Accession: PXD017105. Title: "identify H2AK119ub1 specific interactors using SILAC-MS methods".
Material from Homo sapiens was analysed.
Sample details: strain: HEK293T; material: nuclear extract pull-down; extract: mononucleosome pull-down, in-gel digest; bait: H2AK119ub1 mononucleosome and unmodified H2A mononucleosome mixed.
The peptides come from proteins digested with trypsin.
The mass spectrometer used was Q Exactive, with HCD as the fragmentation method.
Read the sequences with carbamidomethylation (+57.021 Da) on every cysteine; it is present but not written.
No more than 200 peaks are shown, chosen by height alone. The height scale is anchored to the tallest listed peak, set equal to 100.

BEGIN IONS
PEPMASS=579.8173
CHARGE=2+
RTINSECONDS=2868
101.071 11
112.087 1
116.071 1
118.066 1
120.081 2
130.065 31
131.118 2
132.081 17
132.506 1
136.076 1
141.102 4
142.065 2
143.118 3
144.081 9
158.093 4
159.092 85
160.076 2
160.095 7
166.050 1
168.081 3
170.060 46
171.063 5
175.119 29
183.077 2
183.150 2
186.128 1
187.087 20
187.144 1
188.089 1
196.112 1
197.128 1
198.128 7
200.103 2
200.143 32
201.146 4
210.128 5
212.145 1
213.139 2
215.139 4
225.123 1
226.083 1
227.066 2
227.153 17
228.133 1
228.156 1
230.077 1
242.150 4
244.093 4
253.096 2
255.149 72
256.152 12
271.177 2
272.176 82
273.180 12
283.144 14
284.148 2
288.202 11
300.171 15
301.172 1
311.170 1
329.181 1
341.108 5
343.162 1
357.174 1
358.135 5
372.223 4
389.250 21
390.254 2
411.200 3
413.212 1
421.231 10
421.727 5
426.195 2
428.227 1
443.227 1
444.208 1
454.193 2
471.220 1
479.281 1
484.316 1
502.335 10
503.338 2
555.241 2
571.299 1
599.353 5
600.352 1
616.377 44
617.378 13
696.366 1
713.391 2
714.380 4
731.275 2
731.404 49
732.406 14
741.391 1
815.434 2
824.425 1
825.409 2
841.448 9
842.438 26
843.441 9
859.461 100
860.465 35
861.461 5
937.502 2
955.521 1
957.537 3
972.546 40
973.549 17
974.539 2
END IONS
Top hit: WLQDNLTLR - confident
Formula: C52H83N15O15 | Cleavages seen: 8 of 8 | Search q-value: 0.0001 | Measured neutral mass: 1157.620 Da
Annotated peaks:
| m/z | ion |
|---|---|
| 101.071 | Q immonium |
| 112.087 | R-NH3 immonium |
| 158.093 | y(1)-NH3 |
| 159.092 | W immonium |
| 160.095 | W immonium isotope |
| 175.119 | y(1) |
| 187.144 | int(LT-CO) |
| 197.128 | int(LT-H2O) |
| 215.139 | int(LT) |
| 228.133 | int(NL) |
| 230.077 | int(DN) |
| 242.150 | int(LQ) |
| 244.093 | int(QD) |
| 271.177 | y(2)-NH3 |
| 272.176 | a(2) |
| 273.180 | a(2) isotope |
| 288.202 | y(2) |
| 300.171 | b(2) |
| 301.172 | b(2) isotope |
| 311.170 | int(NLT-H2O) |
| 329.181 | int(NLT) |
| 343.162 | int(DNL) |
| 357.174 | int(LQD) |
| 358.135 | int(QDN) |
| 372.223 | y(3)-NH3 |
| 389.250 | y(3) |
| 390.254 | y(3) isotope |
| 411.200 | b(3)-NH3 |
| 421.231 | y(7)-H2O++ |
| 428.227 | b(3) |
| 444.208 | int(DNLT) |
| 471.220 | int(LQDN) |
| 502.335 | y(4) |
| 503.338 | y(4) isotope |
| 571.299 | parent-NH3++ |
| 599.353 | y(5)-NH3 |
| 600.352 | y(5)-NH3 isotope |
| 616.377 | y(5) |
| 617.378 | y(5) isotope |
| 713.391 | y(6)-H2O |
| 714.380 | y(6)-NH3 |
| 731.404 | y(6) |
| 732.406 | y(6) isotope |
| 841.448 | y(7)-H2O |
| 842.438 | y(7)-NH3 |
| 843.441 | y(7)-NH3 isotope |
| 859.461 | y(7) |
| 860.465 | y(7) isotope |
| 861.461 | y(7) 2nd isotope |
| 955.521 | y(8)-NH3 |
| 972.546 | y(8) |
| 973.549 | y(8) isotope |